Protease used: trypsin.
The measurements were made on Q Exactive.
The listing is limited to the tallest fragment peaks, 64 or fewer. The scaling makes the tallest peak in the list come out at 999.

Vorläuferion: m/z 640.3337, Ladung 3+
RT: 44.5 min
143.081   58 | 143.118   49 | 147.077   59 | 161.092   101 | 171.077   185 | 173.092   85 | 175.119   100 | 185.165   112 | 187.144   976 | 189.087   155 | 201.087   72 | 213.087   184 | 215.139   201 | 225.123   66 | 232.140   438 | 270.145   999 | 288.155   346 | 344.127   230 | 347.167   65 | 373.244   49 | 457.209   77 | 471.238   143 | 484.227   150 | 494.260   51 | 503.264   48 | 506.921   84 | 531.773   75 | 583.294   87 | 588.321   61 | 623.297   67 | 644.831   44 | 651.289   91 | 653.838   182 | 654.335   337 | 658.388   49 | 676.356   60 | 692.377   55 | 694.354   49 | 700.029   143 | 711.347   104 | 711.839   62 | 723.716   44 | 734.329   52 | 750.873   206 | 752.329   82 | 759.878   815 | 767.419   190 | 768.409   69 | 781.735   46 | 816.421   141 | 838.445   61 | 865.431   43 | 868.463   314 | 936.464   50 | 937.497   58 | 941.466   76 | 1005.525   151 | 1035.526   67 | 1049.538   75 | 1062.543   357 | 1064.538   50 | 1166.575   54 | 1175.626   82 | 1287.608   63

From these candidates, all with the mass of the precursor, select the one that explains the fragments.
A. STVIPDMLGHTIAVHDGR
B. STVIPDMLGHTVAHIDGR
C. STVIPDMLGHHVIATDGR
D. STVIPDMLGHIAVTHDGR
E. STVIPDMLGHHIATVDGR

The peptide is STVIPDMLGHTIAVHDGR (A).

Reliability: firm, 99%
Peak annotations: 175.119 y_1+, 232.140 y_2+, 347.167 y_3+, 484.227 y_4+, 583.294 y_5+, 654.335 y_6+, 767.419 y_7+, 868.463 y_8+, 1005.525 y_9+, 503.264 y_9++, 1062.543 y_10+, 531.773 y_10++, 1175.626 y_11+, 588.321 y_11++, 653.838 y_12++, 711.347 y_13++, 759.878 y_14++, 816.421 y_15++, 189.087 b_2+, 288.155 b_3+, 494.260 y_9-H2O++, 644.831 y_12-H2O++, 750.873 y_14-H2O++, 171.077 b_2-H2O+, 270.145 b_3-H2O+, 161.092 a_2+, 187.144 int(TI-CO), 213.087 int(PD), 215.139 int(TI), 344.127 int(PDM), 457.209 int(IPDM), 651.289 int(PDMLGH)